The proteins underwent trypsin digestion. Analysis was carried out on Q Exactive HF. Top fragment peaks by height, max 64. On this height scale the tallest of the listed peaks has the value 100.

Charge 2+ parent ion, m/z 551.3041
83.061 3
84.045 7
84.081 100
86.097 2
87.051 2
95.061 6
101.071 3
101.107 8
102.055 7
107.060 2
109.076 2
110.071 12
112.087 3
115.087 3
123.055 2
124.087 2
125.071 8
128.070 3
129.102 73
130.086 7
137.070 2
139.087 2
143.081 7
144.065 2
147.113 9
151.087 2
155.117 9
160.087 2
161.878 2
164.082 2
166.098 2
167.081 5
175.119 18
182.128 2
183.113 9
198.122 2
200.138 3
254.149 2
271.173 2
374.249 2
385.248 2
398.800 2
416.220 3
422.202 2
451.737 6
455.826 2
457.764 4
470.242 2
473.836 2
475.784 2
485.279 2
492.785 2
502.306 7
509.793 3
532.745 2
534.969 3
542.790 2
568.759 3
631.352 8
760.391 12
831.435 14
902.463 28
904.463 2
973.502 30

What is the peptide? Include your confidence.
KAAAEEQAKR, very high

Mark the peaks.
immonium E-H2O 84.045; immonium K-NH3 84.081; immonium Q 101.071; a1 101.107; immonium E 102.055; immonium R-NH3 112.087; y1 175.119; b2-H2O 182.128; b2-NH3 183.113; b2 200.138; b3-NH3 254.149; b3 271.173; y3 374.249; y7++ 416.220; y8++ 451.737; y4-NH3 485.279; y4 502.306; p-NH3++ 542.790; y5 631.352; y6 760.391; y7 831.435; y8 902.463; y9 973.502